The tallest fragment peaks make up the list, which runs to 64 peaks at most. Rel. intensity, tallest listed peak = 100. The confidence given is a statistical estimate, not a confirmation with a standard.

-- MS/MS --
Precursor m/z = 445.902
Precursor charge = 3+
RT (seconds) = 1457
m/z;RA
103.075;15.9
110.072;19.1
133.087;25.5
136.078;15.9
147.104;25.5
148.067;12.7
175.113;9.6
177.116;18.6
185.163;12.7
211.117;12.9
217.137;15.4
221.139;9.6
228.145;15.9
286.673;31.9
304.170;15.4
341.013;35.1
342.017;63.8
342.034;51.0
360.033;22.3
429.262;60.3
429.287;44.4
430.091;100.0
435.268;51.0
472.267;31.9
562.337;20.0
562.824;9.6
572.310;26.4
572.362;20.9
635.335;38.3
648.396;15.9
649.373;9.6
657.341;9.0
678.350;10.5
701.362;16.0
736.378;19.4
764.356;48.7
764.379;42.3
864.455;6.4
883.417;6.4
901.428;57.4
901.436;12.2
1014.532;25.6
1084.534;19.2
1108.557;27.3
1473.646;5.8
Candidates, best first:
#1 ARPFYEHLFR: very strong, 99%
PTMs: none | Cleavages seen: 6 of 9 | Measured neutral mass: 1334.684 Da
Peak annotations: 110.07: imm(H); 136.08: imm(Y); 211.12: b2-NH3; 228.15: b2; 286.67: y4²⁺; 435.27: y3; 472.27: b4; 635.34: b5; 701.36: y5; 736.38: a6; 764.38: b6; 883.42: b7-H2O; 901.43: b7; 1014.53: b8; 1108.56: y8

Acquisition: Sample: Opisthorchis viverrini. 15k EVs trypsin-shaved for surface peptides; sonicated to release cargo; pellet solubilised in Triton X-100/SDS for membrane proteins; SDS-PAGE in-gel digestion; Zip-Tip desalting; nanoLC C18 3-40% acetonitrile gradient; TripleTOF 6600 positive-mode IDA. Sample conditions: material: extracellular vesicles pelleting at 15,000 g (microvesicles); extract: EV cargo (luminal) proteins. Proteins were digested with trypsin. The peptides were measured on TripleTOF 6600.